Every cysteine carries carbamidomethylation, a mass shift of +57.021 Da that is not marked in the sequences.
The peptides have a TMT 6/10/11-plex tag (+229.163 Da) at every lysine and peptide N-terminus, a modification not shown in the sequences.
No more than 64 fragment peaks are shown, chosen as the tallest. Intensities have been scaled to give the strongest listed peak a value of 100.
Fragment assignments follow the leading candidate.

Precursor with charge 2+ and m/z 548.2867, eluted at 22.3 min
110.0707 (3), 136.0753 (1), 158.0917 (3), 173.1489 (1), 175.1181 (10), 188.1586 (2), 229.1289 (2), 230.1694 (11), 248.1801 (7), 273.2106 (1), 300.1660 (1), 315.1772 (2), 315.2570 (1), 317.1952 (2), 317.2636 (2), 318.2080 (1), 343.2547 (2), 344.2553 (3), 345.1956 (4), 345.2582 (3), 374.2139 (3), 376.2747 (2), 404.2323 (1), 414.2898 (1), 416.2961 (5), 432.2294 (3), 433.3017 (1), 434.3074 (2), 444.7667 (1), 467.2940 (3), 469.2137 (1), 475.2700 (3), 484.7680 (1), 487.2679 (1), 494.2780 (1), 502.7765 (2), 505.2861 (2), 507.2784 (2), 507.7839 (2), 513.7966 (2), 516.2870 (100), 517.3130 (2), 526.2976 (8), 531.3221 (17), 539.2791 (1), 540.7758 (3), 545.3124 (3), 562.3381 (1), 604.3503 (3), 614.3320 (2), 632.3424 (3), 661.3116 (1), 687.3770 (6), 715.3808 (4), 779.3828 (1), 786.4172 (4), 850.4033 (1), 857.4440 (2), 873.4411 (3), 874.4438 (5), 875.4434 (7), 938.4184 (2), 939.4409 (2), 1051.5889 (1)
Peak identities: 175.1181 -> y1 +R, 317.1952 -> y3 +AA, 345.1956 -> b1 +D, 432.2294 -> b2 +S, 545.3124 -> b3 +L, 632.3424 -> b4 +S, 779.3828 -> b5 +M[Oxidation], 850.4033 -> b6 +A, 158.0917 -> y1-NH3, 229.1289 -> y2-NH3, 300.1660 -> y3-NH3, 687.3770 -> y7-CH4SO, 614.3320 -> b4-H2O, 715.3808 -> b5-CH4SO, 786.4172 -> b6-CH4SO, 404.2323 -> a2, 517.3130 -> a3, 604.3503 -> a4, 516.2870 -> precursor-CH4SO²⁺, 539.2791 -> precursor-H2O²⁺, 230.1694 -> cleaved tag
Proposed peptides:
- DSLSM[Oxidation]AAR (prob. 90%)
Chemical formula: C41[13C]4H79N12[15N]O16S
Mass error: -0.4 ppm
Cleavages seen: 7 of 7
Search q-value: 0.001
Measured neutral mass: 1094.559 Da

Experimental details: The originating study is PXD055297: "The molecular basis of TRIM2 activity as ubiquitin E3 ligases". The study's record names Homo sapiens and Mus musculus. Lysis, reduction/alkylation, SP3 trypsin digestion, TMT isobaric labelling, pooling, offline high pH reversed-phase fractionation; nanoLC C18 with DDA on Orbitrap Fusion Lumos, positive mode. Sample details: method: TMT isobaric labelling, high pH reversed-phase fractionation, nanoLC-MS/MS DDA; fraction: fraction 7. For digestion, trypsin was used. The method of fragmentation was HCD.